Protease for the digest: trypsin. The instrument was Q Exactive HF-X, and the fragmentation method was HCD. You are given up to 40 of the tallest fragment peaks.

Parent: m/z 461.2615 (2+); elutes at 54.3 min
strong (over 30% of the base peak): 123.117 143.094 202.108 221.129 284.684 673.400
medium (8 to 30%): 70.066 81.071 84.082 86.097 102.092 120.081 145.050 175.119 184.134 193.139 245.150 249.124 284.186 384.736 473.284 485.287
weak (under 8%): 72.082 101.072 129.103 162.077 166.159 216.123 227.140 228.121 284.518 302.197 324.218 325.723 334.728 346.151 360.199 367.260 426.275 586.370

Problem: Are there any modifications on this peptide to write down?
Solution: No, there is none to report.

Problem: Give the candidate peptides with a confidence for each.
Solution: TFSLLNAR (almost certain, 99%)

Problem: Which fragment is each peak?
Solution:
86.097: imm(L/I)
120.081: imm(F)
175.119: y1
221.129: a2
249.124: b2
360.199: y3
473.284: y4
586.370: y5
673.400: y6

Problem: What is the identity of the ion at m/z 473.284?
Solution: m/z 473.284 is assigned as y4, that is, the last 4 residues (LNAR), charge 1+.